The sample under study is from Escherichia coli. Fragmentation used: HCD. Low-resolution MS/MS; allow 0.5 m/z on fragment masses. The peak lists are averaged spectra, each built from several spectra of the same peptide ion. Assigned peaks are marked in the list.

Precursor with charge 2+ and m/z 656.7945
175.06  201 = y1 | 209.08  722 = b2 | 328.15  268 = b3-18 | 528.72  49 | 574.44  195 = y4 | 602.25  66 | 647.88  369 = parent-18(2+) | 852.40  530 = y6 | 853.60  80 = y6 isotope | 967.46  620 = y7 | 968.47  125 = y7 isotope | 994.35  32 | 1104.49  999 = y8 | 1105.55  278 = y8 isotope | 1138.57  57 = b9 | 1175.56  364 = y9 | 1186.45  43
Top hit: HAHDYDYVHR
Reliability: 99%
Mods: none | Monoisotopic mass: 1311.5745 Da | Intensity explained: 96% | Cleavages seen: 6 of 9 | Taxon: Escherichia coli | Stretches of unproven order: Y5-D6, Y7-H9